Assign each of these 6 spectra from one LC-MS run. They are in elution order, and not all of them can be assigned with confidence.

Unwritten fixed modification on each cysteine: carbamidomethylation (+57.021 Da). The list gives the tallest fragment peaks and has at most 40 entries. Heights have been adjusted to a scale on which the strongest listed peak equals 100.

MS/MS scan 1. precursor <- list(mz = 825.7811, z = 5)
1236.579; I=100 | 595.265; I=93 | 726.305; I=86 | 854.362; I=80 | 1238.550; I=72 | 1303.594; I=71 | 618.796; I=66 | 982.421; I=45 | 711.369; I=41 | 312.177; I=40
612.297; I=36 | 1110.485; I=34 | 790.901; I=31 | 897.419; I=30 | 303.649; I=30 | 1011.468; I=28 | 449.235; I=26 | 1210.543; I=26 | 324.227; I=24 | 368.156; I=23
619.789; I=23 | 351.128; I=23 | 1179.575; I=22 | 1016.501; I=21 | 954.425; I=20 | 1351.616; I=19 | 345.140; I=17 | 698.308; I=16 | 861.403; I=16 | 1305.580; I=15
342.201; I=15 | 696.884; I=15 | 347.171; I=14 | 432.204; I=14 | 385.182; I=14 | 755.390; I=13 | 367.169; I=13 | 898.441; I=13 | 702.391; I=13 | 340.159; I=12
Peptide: RGSMYMQQQQPLLSTQDFNM(ox)AADIDPQNADVYHHR picked at isotope +3 (confidence 90%)
Matched peaks: 1236.579 (y10); 595.265 (b5); 726.305 (b6); 854.362 (b7); 1238.550 (b10); 1303.594 (y33^3); 618.796 (y10^2); 982.421 (b8); 711.369 (y5); 312.177 (y2); 612.297 (y4); 1110.485 (b9); 897.419 (y7); 1011.468 (y8); 449.235 (y3); 1210.543 (a10); 324.227 (internal PLL); 954.425 (a8); 1351.616 (y11); 345.140 (internal TQD); 698.308 (a6); 861.403 (y15^2); 432.204 (b4); 385.182 (internal QQQ); 340.159 (internal PQN)

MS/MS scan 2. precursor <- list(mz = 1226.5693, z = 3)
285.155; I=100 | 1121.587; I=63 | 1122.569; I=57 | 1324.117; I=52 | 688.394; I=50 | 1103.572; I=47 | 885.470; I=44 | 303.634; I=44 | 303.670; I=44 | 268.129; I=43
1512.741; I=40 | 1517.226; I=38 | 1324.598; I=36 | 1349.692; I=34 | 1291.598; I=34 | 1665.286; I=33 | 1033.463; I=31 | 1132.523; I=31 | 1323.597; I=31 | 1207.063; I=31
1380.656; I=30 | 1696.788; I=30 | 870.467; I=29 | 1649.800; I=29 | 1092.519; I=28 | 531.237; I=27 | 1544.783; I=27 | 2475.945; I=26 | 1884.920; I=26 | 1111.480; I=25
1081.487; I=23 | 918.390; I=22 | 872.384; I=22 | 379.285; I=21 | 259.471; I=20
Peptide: NAVSGSECLLSM(ox)VEEGNPHHYFVATQDQNLSVK picked at isotope +1 (confidence 85%)
Matched peaks: 285.155 (b3); 688.394 (y6); 1103.572 (y10); 268.129 (b3-NH3); 1512.741 (y13); 1349.692 (y12); 1291.598 (y23-CH4SO^2); 1323.597 (y23^2); 1696.788 (y30^2); 1649.800 (y14); 1092.519 (y19^2); 918.390 (b9)

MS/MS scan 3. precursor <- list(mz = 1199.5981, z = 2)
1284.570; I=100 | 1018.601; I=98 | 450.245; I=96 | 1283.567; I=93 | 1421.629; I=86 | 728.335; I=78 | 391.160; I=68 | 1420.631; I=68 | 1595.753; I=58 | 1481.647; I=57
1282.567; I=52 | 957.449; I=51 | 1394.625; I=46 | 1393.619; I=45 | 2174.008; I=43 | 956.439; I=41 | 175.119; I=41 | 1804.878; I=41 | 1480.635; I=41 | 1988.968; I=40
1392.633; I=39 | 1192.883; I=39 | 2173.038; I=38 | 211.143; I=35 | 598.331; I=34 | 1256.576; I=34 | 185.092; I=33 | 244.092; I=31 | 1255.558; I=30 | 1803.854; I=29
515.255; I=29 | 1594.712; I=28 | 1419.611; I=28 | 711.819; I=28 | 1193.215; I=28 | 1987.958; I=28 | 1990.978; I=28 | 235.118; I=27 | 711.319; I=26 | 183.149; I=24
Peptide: NEFVSLIN(deam)CSSQPPLISHGIGK (confidence 30%); else NEFVSLINCSSQ(deam)PPLISHGIGK (confidence 20%)
The fragments leave the site open.
Matched peaks, assuming the first: 1018.601 (y10); 391.160 (b3); 598.331 (y6); 244.092 (b2)

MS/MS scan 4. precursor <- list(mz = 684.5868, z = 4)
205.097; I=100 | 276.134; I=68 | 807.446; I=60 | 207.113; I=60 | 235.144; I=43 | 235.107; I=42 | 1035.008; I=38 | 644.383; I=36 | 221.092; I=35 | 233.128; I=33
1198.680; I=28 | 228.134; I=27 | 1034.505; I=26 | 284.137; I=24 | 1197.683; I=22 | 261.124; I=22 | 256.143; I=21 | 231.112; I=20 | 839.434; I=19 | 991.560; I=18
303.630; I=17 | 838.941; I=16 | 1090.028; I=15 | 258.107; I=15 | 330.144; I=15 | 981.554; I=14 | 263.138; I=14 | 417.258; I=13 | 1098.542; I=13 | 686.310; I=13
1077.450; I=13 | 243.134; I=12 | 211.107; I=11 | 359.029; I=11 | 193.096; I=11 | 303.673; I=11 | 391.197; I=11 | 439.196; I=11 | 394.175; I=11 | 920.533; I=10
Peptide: GFAYVQFEDVRDAEDALYNLNRK picked at isotope +2 (confidence 99%)
Matched peaks: 205.097 (b2); 276.134 (b3); 807.446 (y6); 1035.008 (y17^2+i); 644.383 (y5); 1034.505 (y17^2); 991.560 (y8); 838.941 (y14^2); 1090.028 (y18-NH3^2); 417.258 (y3); 1098.542 (y18^2); 391.197 (internal YVQ); 439.196 (b4); 920.533 (y7)

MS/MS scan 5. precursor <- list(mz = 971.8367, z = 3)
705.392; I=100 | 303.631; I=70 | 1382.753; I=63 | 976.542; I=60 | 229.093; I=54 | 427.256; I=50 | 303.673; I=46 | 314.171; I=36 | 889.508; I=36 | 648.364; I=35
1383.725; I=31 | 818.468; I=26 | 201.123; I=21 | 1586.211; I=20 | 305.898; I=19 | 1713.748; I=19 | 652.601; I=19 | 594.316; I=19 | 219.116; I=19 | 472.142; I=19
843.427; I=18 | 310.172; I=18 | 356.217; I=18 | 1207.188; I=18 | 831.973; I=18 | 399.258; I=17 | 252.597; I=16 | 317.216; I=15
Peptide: ALELLTNCYIM(ox)VQGNTVSAIGPFSGLK picked at isotope +1 (confidence 85%)
Matched peaks: 705.392 (y7); 976.542 (y10); 427.256 (b4); 314.171 (b3); 889.508 (y9); 648.364 (y6); 818.468 (y8); 356.217 (internal LEL); 399.258 (a4); 317.216 (y3)

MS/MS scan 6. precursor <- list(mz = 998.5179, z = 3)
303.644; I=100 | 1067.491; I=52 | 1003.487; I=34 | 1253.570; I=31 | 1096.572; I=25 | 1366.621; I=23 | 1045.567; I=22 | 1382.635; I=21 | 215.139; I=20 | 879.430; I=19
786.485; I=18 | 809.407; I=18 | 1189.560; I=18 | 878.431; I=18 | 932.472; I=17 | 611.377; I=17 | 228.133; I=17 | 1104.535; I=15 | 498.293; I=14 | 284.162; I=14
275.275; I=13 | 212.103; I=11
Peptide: IADVVLLQKLQHAAQMEQKQNDTENK picked at isotope +1 (confidence 40%)
Matched peaks: 303.644 (y5^2); 611.377 (b6); 1104.535 (y9); 498.293 (b5)

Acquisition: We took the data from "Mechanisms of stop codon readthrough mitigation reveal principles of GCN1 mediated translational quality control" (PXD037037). Organisms in this study: Caenorhabditis elegans and Homo sapiens. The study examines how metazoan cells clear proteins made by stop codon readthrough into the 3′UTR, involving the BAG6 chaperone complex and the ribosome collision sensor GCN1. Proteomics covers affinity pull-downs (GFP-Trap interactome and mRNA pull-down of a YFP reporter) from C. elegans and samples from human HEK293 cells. Proteins were proteolysed with trypsin. Fragmentation by HCD; spectra measured on Q Exactive HF.